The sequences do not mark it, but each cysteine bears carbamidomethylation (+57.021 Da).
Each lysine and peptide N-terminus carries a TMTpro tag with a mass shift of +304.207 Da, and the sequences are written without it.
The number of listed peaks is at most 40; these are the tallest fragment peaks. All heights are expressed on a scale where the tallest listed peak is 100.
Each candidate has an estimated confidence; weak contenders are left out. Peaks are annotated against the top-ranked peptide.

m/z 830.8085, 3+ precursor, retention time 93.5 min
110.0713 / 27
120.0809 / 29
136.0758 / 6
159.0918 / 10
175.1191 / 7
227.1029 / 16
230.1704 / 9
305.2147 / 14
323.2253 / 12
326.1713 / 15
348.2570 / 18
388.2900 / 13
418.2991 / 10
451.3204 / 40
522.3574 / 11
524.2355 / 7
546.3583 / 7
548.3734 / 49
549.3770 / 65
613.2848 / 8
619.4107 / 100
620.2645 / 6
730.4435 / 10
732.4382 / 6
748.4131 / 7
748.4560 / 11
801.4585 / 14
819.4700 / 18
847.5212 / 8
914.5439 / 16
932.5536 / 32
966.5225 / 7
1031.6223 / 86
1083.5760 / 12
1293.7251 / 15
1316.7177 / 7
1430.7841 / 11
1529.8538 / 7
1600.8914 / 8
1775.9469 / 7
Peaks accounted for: 451.3204 y1 +K; 522.3574 y2 +A; 619.4107 y3 +P; 748.4560 y4 +E; 847.5212 y5 +V; 418.2991 b1 +I; 546.3583 b2 +Q; 732.4382 b3 +W; 819.4700 b4 +S; 932.5536 b5 +I; 1031.6223 b6 +V; 730.4435 y4-H2O; 801.4585 b4-H2O; 914.5439 b5-H2O; 227.1029 int PE; 326.1713 int VPE; 613.2848 int PEVSEA; 159.0918 imm. W; 305.2147 intact tag
Top hit: IQWSIVPEVSEAVEPAK, 0.99
Modified residues: only the fixed ones | Molecular formula: C102[13C]14H186N22[15N]4O33 | Calculated monoisotopic mass: 2489.4027 Da | Measured neutral mass: 2489.404 Da | Stretches of unproven order: P7-A12

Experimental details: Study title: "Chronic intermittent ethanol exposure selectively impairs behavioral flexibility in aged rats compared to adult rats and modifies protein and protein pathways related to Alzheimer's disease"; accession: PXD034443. Sample organism: Rattus norvegicus. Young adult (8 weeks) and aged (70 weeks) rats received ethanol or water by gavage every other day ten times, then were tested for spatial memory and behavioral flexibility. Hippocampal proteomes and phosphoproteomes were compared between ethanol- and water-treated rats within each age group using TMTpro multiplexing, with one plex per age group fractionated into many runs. Conditions of this sample: material: hippocampus; time: aged (70 weeks old at start); tmt mix: ethanol gavage and water gavage rats; fraction: 6. The digestion used trypsin. Source instrument: Q Exactive HF.